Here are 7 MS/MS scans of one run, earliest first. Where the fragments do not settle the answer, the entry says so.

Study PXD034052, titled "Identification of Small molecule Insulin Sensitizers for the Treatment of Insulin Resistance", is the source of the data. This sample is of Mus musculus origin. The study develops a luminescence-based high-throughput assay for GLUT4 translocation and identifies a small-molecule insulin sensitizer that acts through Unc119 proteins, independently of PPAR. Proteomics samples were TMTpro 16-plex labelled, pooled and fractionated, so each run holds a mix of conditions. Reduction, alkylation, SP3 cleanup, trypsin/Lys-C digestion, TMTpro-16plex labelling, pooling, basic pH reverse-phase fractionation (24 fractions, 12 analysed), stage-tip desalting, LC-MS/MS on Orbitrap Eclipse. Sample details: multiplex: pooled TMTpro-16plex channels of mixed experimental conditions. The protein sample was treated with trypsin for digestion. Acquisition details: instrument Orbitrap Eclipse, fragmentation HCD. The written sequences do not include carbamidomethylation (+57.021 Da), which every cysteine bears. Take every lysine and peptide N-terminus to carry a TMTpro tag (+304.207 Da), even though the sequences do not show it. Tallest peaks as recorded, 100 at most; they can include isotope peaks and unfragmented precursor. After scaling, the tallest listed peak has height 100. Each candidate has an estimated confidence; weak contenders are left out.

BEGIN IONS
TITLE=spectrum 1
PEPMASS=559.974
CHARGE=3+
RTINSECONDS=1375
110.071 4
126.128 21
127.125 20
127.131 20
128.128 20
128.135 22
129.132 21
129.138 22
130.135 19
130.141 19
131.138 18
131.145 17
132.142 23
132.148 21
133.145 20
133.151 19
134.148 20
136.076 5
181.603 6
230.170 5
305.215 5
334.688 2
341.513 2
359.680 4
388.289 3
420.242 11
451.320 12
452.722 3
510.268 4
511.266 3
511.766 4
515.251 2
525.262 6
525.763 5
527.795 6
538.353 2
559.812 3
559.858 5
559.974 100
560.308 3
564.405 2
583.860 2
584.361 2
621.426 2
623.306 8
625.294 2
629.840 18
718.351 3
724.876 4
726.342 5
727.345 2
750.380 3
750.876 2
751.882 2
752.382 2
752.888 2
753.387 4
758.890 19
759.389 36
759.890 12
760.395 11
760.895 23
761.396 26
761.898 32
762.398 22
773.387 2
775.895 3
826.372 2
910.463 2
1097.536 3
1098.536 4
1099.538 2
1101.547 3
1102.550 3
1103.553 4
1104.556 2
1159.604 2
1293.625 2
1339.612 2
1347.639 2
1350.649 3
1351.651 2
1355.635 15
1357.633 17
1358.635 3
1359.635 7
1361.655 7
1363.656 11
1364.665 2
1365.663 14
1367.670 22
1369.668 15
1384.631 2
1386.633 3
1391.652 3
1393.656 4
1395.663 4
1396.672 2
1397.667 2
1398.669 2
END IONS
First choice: DVWSNEAVK and a sodium ion in place of a proton (+21.982 Da), position not fixed by the fragments
How sure: 0.40
Competing matches: none
Precursor neutral mass: 1676.900 Da
Peak annotations: 126.13 -> tag reporter | 127.13 -> tag reporter | 127.13 -> tag reporter | 128.13 -> tag reporter | 128.14 -> tag reporter | 129.13 -> tag reporter | 129.14 -> tag reporter | 130.14 -> tag reporter | 130.14 -> tag reporter | 131.14 -> tag reporter | 131.15 -> tag reporter | 132.14 -> tag reporter | 132.15 -> tag reporter | 133.15 -> tag reporter | 133.15 -> tag reporter | 134.15 -> tag reporter | 305.22 -> cleaved tag | 420.24 -> b1 | 451.32 -> y1 | 559.97 -> precursor^3 | 560.31 -> precursor^3 isotope | 621.43 -> y3 | 629.84 -> y8^2 | 1159.60 -> y7

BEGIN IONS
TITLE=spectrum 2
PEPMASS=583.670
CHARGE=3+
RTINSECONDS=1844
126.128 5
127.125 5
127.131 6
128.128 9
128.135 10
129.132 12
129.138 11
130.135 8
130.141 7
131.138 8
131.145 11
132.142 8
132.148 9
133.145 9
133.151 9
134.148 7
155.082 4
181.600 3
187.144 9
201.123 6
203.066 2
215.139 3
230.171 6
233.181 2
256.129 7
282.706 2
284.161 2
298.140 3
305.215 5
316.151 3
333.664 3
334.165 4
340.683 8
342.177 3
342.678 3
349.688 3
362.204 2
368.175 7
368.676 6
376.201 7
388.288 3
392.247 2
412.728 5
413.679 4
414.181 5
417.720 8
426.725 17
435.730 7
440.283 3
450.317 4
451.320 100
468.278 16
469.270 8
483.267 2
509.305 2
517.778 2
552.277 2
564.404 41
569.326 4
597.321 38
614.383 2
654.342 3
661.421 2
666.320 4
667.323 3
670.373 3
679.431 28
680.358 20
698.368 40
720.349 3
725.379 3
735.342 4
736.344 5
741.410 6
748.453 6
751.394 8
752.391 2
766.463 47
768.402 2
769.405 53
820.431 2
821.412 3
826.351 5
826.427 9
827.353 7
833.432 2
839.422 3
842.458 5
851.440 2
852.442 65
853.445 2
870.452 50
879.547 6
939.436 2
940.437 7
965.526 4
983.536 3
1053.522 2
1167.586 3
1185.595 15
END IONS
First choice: YETATLSDIK
How sure: 0.99
Competing matches: none
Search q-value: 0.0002
Protein's organism: Mus musculus
Precursor neutral mass: 1747.988 Da
Order taken from the database: none
Peak annotations: 126.13 -> tag reporter | 127.13 -> tag reporter | 127.13 -> tag reporter | 128.13 -> tag reporter | 128.14 -> tag reporter | 129.13 -> tag reporter | 129.14 -> tag reporter | 130.14 -> tag reporter | 130.14 -> tag reporter | 131.14 -> tag reporter | 131.15 -> tag reporter | 132.14 -> tag reporter | 132.15 -> tag reporter | 133.15 -> tag reporter | 133.15 -> tag reporter | 134.15 -> tag reporter | 187.14 -> int(TL-CO) | 201.12 -> int(LS) | 203.07 -> int(SD) | 215.14 -> int(TL) | 282.71 -> y2^2 | 298.14 -> int(LSD-H2O) | 305.22 -> cleaved tag | 316.15 -> int(LSD) | 451.32 -> y1 | 468.28 -> b1 | 564.40 -> y2 | 569.33 -> a2 | 597.32 -> b2 | 661.42 -> y3-H2O | 670.37 -> a3 | 679.43 -> y3 | 680.36 -> b3-H2O | 698.37 -> b3 | 741.41 -> a4 | 748.45 -> y4-H2O | 751.39 -> b4-H2O | 766.46 -> y4 | 769.41 -> b4 | 842.46 -> a5 | 852.44 -> b5-H2O | 853.45 -> b5-H2O isotope | 870.45 -> b5 | 879.55 -> y5 | 965.53 -> b6-H2O | 983.54 -> b6 | 1167.59 -> b8-H2O | 1185.60 -> b8

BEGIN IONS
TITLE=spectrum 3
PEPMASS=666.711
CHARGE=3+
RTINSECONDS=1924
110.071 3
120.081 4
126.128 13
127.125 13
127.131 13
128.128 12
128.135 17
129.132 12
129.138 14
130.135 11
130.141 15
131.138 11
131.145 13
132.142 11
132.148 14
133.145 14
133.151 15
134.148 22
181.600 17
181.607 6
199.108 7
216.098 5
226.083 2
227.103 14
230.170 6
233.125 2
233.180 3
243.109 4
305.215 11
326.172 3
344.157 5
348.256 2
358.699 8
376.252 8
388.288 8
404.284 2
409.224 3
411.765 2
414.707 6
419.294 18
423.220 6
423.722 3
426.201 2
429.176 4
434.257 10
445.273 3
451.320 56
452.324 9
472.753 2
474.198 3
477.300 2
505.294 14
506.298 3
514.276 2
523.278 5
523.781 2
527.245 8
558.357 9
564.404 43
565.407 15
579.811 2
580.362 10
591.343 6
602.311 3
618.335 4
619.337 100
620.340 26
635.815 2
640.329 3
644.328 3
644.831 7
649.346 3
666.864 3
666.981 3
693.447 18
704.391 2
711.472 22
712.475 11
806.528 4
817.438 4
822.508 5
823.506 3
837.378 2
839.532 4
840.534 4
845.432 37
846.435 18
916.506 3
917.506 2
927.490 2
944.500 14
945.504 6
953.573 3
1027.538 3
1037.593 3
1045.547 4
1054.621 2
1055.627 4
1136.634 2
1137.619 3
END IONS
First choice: EANPEVTNQFLK
How sure: 0.99
Competing matches: none
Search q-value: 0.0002
Precursor neutral mass: 1997.111 Da
Order taken from the database: P4-E5
Peak annotations: 120.08 -> imm. F | 126.13 -> tag reporter | 127.13 -> tag reporter | 127.13 -> tag reporter | 128.13 -> tag reporter | 128.14 -> tag reporter | 129.13 -> tag reporter | 129.14 -> tag reporter | 130.14 -> tag reporter | 130.14 -> tag reporter | 131.14 -> tag reporter | 131.15 -> tag reporter | 132.14 -> tag reporter | 132.15 -> tag reporter | 133.15 -> tag reporter | 133.15 -> tag reporter | 134.15 -> tag reporter | 199.11 -> int(PE-CO) | 216.10 -> int(TN) | 227.10 -> int(PE) | 243.11 -> int(NQ) | 305.22 -> cleaved tag | 326.17 -> int(PEV) | 344.16 -> int(TNQ) | 434.26 -> b1 | 451.32 -> y1 | 452.32 -> y1 isotope | 477.30 -> a2 | 505.29 -> b2 | 506.30 -> b2 isotope | 564.40 -> y2 | 565.41 -> y2 isotope | 591.34 -> a3 | 602.31 -> b3-NH3 | 619.34 -> b3 | 620.34 -> b3 isotope | 711.47 -> y3 | 712.48 -> y3 isotope | 817.44 -> a5 | 822.51 -> y4-NH3 | 823.51 -> y4-NH3 isotope | 839.53 -> y4 | 840.53 -> y4 isotope | 845.43 -> b5 | 846.44 -> b5 isotope | 916.51 -> a6 | 917.51 -> a6 isotope | 944.50 -> b6 | 945.50 -> b6 isotope | 953.57 -> y5 | 1027.54 -> b7-H2O | 1037.59 -> y6-NH3 | 1045.55 -> b7 | 1054.62 -> y6

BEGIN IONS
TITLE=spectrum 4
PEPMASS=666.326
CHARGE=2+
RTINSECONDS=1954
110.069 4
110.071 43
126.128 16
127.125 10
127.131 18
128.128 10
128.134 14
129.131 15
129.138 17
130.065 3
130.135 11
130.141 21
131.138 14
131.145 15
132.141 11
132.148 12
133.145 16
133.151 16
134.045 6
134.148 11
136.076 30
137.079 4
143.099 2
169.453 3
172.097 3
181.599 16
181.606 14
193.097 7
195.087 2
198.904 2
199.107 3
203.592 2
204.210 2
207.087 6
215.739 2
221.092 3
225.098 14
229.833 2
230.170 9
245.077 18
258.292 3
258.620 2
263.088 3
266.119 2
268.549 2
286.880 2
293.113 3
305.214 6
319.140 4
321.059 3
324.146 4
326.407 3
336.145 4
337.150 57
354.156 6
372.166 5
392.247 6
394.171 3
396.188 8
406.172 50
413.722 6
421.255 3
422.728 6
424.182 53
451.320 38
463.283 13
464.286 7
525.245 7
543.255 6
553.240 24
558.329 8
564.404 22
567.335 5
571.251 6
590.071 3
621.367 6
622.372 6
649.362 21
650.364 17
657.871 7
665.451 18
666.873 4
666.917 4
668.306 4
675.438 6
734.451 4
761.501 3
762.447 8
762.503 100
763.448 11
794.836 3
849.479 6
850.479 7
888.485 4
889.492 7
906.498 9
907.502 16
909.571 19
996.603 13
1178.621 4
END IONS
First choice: SAWLSGYED
How sure: 0.80
Competing matches: none
Precursor neutral mass: 1330.637 Da
Peak annotations: 126.13 -> tag reporter | 127.13 -> tag reporter | 127.13 -> tag reporter | 128.13 -> tag reporter | 128.13 -> tag reporter | 129.13 -> tag reporter | 129.14 -> tag reporter | 130.14 -> tag reporter | 130.14 -> tag reporter | 131.14 -> tag reporter | 131.15 -> tag reporter | 132.14 -> tag reporter | 132.15 -> tag reporter | 133.15 -> tag reporter | 133.15 -> tag reporter | 134.15 -> tag reporter | 136.08 -> imm. Y | 137.08 -> imm. Y isotope | 245.08 -> y2-H2O | 263.09 -> y2 | 305.21 -> cleaved tag | 392.25 -> b1 | 463.28 -> b2 | 464.29 -> b2 isotope | 621.37 -> a3 | 649.36 -> b3 | 650.36 -> b3 isotope | 734.45 -> a4 | 762.45 -> b4 | 849.48 -> b5 | 888.49 -> b6-H2O | 906.50 -> b6

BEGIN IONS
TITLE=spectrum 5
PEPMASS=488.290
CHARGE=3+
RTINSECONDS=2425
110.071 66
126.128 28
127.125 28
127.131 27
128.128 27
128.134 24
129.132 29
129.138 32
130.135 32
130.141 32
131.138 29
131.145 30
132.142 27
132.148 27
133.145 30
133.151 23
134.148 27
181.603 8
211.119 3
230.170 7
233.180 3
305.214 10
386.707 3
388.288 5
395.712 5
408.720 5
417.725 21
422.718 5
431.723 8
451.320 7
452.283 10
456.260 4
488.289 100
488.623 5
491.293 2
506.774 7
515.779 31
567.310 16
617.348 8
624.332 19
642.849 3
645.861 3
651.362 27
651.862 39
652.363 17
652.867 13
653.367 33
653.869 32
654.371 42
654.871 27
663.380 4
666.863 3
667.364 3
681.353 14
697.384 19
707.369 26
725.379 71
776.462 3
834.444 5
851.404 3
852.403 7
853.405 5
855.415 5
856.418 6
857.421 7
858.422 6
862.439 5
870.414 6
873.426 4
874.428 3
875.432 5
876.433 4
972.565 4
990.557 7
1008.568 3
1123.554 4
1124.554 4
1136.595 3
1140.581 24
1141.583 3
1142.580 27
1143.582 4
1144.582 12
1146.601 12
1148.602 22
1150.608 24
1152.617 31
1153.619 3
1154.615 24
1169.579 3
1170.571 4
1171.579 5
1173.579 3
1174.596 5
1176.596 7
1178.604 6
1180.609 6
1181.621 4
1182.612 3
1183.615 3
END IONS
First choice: WTAIVDK plus a sodium ion in place of a proton (+21.982 Da), site not determined
How sure: 0.40
Competing matches: none
Precursor neutral mass: 1461.848 Da
Peak annotations: 126.13 -> tag reporter | 127.13 -> tag reporter | 127.13 -> tag reporter | 128.13 -> tag reporter | 128.13 -> tag reporter | 129.13 -> tag reporter | 129.14 -> tag reporter | 130.14 -> tag reporter | 130.14 -> tag reporter | 131.14 -> tag reporter | 131.15 -> tag reporter | 132.14 -> tag reporter | 132.15 -> tag reporter | 133.15 -> tag reporter | 133.15 -> tag reporter | 134.15 -> tag reporter | 305.21 -> cleaved tag | 451.32 -> y1 | 488.29 -> precursor^3 | 488.62 -> precursor^3 isotope | 491.29 -> b1 | 663.38 -> b3 | 776.46 -> b4 | 972.57 -> y6

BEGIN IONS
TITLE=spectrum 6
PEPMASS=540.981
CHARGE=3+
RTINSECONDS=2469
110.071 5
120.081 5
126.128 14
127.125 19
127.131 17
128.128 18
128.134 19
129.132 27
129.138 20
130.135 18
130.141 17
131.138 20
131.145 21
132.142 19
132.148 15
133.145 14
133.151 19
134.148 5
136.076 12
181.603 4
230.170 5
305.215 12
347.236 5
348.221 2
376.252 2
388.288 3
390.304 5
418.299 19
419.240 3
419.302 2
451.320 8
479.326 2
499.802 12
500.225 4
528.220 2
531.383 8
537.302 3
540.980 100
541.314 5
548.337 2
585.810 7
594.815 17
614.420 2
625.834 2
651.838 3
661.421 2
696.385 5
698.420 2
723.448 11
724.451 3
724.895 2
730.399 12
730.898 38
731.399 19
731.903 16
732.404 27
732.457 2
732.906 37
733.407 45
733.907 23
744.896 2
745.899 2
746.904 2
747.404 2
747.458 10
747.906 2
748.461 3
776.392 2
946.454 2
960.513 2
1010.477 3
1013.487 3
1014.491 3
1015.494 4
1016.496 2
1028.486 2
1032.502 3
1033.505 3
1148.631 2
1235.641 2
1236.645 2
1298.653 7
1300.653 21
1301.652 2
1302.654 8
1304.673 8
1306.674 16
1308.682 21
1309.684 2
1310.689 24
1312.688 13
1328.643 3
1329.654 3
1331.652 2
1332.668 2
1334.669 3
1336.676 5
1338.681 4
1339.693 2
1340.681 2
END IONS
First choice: ATALAIMGDK with a sodium ion in place of a proton (+21.982 Da) (unlocalised)
How sure: 0.40
Competing matches: none
Precursor neutral mass: 1619.921 Da
Peak annotations: 126.13 -> tag reporter | 127.13 -> tag reporter | 127.13 -> tag reporter | 128.13 -> tag reporter | 128.13 -> tag reporter | 129.13 -> tag reporter | 129.14 -> tag reporter | 130.14 -> tag reporter | 130.14 -> tag reporter | 131.14 -> tag reporter | 131.15 -> tag reporter | 132.14 -> tag reporter | 132.15 -> tag reporter | 133.15 -> tag reporter | 133.15 -> tag reporter | 134.15 -> tag reporter | 305.22 -> cleaved tag | 376.25 -> b1 | 451.32 -> y1 | 537.30 -> y7^2 | 540.98 -> precursor^3 | 541.31 -> precursor^3 isotope | 548.34 -> b3 | 661.42 -> b4 | 732.46 -> b5 | 776.39 -> y4 | 960.51 -> y6

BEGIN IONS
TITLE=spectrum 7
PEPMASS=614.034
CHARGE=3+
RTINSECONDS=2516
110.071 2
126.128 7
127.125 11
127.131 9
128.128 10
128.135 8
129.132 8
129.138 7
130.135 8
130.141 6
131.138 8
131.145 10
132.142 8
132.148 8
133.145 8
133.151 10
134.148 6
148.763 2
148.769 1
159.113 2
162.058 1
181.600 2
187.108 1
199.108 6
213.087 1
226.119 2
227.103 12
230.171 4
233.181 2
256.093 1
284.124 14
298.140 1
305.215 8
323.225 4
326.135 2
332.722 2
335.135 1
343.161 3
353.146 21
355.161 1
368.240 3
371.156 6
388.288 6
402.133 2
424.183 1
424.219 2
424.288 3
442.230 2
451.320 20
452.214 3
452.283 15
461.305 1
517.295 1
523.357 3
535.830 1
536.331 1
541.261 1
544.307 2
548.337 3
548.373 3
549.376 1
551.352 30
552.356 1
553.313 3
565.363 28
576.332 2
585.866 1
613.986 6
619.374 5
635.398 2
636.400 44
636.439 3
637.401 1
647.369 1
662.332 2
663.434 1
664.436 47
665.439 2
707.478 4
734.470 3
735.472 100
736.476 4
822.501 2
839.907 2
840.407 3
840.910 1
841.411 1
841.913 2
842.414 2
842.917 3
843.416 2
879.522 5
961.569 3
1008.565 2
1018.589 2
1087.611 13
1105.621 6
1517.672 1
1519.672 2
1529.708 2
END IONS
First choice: FVLAPEGSVANK
How sure: 0.99
Competing matches: none
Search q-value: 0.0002
Protein's organism: Mus musculus
Precursor neutral mass: 1839.080 Da
Order taken from the database: none
Peak annotations: 126.13 -> tag reporter | 127.13 -> tag reporter | 127.13 -> tag reporter | 128.13 -> tag reporter | 128.14 -> tag reporter | 129.13 -> tag reporter | 129.14 -> tag reporter | 130.14 -> tag reporter | 130.14 -> tag reporter | 131.14 -> tag reporter | 131.15 -> tag reporter | 132.14 -> tag reporter | 132.15 -> tag reporter | 133.15 -> tag reporter | 133.15 -> tag reporter | 134.15 -> tag reporter | 159.11 -> int(SV-CO) | 187.11 -> int(SV) | 199.11 -> int(PE-CO) | 227.10 -> int(PE) | 284.12 -> int(PEG) | 298.14 -> int(APE) | 305.22 -> cleaved tag | 355.16 -> int(APEG) | 368.24 -> y4^2 | 371.16 -> int(PEGS) | 424.29 -> a1 | 451.32 -> y1 | 452.28 -> b1 | 523.36 -> a2 | 541.26 -> int(PEGSVA) | 544.31 -> y8-H2O^2 | 548.34 -> y2-NH3 | 551.35 -> b2 | 552.36 -> b2 isotope | 553.31 -> y8^2 | 565.36 -> y2 | 619.37 -> y3-NH3 | 636.40 -> y3 | 636.44 -> a3 | 637.40 -> y3 isotope | 664.44 -> b3 | 665.44 -> b3 isotope | 707.48 -> a4 | 735.47 -> b4 | 736.48 -> b4 isotope | 822.50 -> y5 | 879.52 -> y6 | 961.57 -> b6 | 1008.57 -> y7 | 1018.59 -> b7 | 1087.61 -> b8-H2O | 1105.62 -> b8